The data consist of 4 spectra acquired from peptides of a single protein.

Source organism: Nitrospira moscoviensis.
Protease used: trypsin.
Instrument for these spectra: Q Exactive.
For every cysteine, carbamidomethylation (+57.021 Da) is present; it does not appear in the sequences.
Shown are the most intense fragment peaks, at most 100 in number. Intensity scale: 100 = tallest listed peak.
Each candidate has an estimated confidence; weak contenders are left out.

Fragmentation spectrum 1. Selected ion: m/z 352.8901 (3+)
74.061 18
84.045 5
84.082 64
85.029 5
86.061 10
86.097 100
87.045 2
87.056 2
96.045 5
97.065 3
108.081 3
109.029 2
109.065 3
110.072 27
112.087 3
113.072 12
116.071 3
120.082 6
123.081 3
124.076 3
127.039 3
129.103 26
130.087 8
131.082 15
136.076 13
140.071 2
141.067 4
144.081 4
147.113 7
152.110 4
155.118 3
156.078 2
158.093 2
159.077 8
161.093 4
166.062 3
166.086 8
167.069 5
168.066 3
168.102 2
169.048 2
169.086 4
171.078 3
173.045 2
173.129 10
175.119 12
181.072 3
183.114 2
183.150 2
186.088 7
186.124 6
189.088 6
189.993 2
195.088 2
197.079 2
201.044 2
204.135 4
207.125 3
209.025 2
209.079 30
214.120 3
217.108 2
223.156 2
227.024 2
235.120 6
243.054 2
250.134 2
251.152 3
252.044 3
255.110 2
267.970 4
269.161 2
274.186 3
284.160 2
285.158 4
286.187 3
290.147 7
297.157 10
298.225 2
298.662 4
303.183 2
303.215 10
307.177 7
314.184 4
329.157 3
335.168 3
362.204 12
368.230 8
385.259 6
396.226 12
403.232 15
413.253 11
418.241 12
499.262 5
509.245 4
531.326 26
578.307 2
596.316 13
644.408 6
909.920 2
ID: KANVLLDRK
Confidence: 0.99
Fragment ions:
y1^2	74.061
imm(K-NH3)	84.082
imm(L/I)	86.097
imm(N)	87.056
imm(R-NH3)	112.087
y1-H2O	129.103
y1-NH3	130.087
y1	147.113
y2^2	152.110
b2-NH3	183.114
b4^2	207.125
int(ANV)	285.158
a3	286.187
b3-NH3	297.157
y2	303.215
b3	314.184
a4	385.259
b4-NH3	396.226
b4	413.253
y3	418.241
y4	531.326
y5	644.408

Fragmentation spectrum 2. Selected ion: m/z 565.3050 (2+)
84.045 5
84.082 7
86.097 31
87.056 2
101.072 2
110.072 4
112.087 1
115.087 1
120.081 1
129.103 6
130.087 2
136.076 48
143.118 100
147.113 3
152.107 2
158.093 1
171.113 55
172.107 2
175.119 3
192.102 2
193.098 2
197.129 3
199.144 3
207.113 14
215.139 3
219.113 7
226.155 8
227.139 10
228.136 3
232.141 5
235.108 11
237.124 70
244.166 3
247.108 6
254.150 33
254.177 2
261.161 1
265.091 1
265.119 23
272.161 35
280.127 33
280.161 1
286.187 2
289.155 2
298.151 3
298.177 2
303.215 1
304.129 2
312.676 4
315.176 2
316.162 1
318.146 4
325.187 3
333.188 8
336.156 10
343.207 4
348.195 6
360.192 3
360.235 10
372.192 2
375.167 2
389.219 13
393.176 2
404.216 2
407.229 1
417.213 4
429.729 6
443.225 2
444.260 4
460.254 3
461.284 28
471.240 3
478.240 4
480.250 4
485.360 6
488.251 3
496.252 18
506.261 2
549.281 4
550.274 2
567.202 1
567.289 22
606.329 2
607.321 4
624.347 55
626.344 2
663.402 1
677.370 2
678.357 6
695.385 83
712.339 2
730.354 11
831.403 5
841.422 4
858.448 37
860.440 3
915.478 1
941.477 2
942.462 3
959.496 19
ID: GLTYAYTGRK
Confidence: 0.99
Fragment ions:
imm(K-NH3)	84.082
imm(L/I)	86.097
imm(R-NH3)	112.087
y1-H2O	129.103
y1-NH3	130.087
imm(Y)	136.076
a2	143.118
y1	147.113
b2	171.113
int(LT-H2O)	197.129
int(YA-CO)	207.113
int(LT)	215.139
int(YA)	235.108
int(TY-CO)	237.124
a3	244.166
int(TY-H2O)	247.108
b3-H2O	254.150
int(TY)	265.119
b3	272.161
y2-NH3	286.187
y2	303.215
y5^2	312.676
int(TGR)	315.176
int(TYA-H2O)	318.146
int(TYA)	336.156
y3-NH3	343.207
y6^2	348.195
y3	360.235
int(AYTG)	393.176
b4-H2O	417.213
y7^2	429.729
y4-NH3	444.260
y4	461.284
int(YTGR)	478.240
y8^2	480.250
b5-H2O	488.251
b5	506.261
y5-NH3	607.321
y5	624.347
y6-H2O	677.370
y6-NH3	678.357
y6	695.385
y7-NH3	841.422
y7	858.448
y8-H2O	941.477
y8-NH3	942.462
y8	959.496

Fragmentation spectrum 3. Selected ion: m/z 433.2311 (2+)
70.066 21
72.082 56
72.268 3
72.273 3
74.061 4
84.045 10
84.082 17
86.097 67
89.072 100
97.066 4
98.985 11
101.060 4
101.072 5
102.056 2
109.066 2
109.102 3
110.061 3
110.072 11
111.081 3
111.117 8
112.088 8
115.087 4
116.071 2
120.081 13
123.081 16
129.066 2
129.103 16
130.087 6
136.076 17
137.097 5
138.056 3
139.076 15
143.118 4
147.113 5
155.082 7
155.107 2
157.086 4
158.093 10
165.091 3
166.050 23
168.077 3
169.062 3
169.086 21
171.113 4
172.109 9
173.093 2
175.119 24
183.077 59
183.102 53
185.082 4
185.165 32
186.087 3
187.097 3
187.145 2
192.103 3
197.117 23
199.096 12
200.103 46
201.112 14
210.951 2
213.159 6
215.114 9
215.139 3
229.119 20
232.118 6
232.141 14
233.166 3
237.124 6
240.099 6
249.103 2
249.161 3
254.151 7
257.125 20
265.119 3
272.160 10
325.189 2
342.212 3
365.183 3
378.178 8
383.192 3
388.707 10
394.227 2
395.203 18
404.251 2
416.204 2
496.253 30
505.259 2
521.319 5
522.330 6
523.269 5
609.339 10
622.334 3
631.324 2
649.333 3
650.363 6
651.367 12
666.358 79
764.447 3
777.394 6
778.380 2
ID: AQGLTYGR
Confidence: 0.99
Fragment ions:
imm(T)	74.061
imm(Q-NH3)	84.045
imm(L/I)	86.097
imm(Q)	101.072
imm(R-NH3)	112.088
imm(Y)	136.076
y1-NH3	158.093
a2	172.109
y1	175.119
b2-NH3	183.077
b2	200.103
y2-NH3	215.114
y2	232.141
b3-NH3	240.099
int(GLT-H2O)	254.151
b3	257.125
int(GLT)	272.160
y3-NH3	378.178
y7-H2O^2	388.707
y3	395.203
y4	496.253
y5	609.339
y6-NH3	649.333
y6	666.358
y7-NH3	777.394

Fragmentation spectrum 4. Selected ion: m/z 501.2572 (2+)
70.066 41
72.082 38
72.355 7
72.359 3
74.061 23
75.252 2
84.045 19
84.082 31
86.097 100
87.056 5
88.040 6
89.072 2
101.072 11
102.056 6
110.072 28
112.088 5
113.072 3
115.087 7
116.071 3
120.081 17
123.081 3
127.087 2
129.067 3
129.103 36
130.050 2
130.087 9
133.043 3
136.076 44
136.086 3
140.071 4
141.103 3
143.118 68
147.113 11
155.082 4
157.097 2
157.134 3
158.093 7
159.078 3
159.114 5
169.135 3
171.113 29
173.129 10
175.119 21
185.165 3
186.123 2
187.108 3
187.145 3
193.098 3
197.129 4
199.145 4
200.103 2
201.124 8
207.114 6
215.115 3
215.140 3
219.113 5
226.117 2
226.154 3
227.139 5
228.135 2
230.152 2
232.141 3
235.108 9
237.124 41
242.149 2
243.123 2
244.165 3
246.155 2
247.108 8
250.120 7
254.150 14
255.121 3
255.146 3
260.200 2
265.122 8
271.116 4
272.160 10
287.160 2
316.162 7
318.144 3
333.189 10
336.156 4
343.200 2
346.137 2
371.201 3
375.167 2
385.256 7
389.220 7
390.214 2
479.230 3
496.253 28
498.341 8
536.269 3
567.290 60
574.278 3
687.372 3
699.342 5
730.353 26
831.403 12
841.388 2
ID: GLTYAYTGR
Confidence: 0.99
Fragment ions:
imm(T)	74.061
imm(L/I)	86.097
imm(R-NH3)	112.088
imm(Y)	136.076
a2	143.118
y1-NH3	158.093
int(TG)	159.078
b2	171.113
y1	175.119
int(LT-CO)	187.145
int(LT-H2O)	197.129
int(YA-CO)	207.114
y2-NH3	215.115
int(LT)	215.140
y2	232.141
int(YA)	235.108
a3	244.165
b3-H2O	254.150
b3	272.160
y3-NH3	316.162
int(TYA-H2O)	318.144
y3	333.189
int(TYA)	336.156
y4-NH3	479.230
y4	496.253
y5	567.290
y6	730.353
y7	831.403

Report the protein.
Large ribosomal subunit protein bL20 (rplT, A0A0K2G7B9).

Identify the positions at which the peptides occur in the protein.
GLTYAYTGR (42-50), GLTYAYTGRK (42-51), AQGLTYGR (71-78), KANVLLDRK (85-93).

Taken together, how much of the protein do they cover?
Of 122 residues, they cover 27 (22%).